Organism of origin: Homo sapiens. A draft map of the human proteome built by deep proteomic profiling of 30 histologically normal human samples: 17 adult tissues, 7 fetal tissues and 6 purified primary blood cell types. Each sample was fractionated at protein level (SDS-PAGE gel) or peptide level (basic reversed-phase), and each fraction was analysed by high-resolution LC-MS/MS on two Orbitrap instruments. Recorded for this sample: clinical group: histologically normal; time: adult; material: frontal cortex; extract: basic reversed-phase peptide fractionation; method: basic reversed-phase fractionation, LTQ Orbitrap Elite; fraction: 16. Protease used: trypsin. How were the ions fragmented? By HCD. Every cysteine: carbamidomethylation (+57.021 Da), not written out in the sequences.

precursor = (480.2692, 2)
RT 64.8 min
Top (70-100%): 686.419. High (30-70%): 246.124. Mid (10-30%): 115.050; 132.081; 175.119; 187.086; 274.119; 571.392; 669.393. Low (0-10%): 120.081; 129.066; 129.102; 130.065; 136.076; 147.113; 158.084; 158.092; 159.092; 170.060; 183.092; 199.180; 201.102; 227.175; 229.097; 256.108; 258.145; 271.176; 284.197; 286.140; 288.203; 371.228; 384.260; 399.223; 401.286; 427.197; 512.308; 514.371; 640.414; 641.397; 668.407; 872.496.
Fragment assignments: 175.119 [y1]; 288.203 [y2]; 401.286 [y3]; 514.371 [y4]; 571.392 [y5]; 686.419 [y6]; 872.496 [y7]; 274.119 [b2]; 158.092 [y1-NH3]; 271.176 [y2-NH3]; 384.260 [y3-NH3]; 669.393 [y6-NH3]; 256.108 [b2-H2O]; 246.124 [a2]; 199.180 [internal LI-CO]; 227.175 [internal LI]; 284.197 [internal GLI]; 286.140 [internal N(deam)GL]; 399.223 [internal N(deam)GLI]; 159.092 [Imm-W]
Peptide matches:
* SWN(deam)GLILR (0.99)
Mods: deamidation on N3; Chemical formula: C44H70N12O12; Neutral mass: 958.524 Da